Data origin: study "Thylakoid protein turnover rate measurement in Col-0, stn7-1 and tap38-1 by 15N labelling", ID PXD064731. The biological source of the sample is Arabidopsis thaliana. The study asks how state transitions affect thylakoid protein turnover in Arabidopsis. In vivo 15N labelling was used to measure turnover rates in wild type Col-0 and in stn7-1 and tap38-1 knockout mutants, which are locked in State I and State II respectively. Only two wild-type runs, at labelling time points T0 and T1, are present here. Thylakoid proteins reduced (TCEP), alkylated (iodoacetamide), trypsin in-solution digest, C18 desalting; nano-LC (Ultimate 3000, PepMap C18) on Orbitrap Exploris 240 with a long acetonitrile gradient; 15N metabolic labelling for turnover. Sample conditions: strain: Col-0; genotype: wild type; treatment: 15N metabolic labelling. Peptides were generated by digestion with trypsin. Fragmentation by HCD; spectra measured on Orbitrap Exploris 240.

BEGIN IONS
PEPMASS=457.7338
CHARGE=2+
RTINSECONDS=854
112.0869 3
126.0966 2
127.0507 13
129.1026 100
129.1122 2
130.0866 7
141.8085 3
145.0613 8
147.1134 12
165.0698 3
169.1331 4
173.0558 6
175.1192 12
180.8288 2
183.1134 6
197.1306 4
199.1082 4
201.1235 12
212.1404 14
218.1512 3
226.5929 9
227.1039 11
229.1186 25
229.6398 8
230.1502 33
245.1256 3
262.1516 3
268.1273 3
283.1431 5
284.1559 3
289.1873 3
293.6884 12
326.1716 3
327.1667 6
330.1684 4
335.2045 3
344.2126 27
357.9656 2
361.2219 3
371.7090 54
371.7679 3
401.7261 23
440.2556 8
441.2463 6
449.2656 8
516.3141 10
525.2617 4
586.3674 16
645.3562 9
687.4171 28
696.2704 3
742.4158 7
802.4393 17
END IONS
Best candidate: GDPEVQAAK
Match confidence: very high
Mods: none
Molecular formula: C38H63N11O15
Calculated monoisotopic mass: 913.4505 Da
Mass error: +2.8 ppm
Backbone bonds with an ion: 6 of 8
Neutral mass: 913.453 Da
Ion assignments: 129.1026 (y1-H2O+), 130.0866 (y1-NH3+), 145.0613 (a2+), 147.1134 (y1+), 173.0558 (b2+), 201.1235 (y2-NH3+), 218.1512 (y2+), 289.1873 (y3+), 326.1716 (int. PEV), 371.7090 (y7++), 516.3141 (y5+), 645.3562 (y6+), 742.4158 (y7+)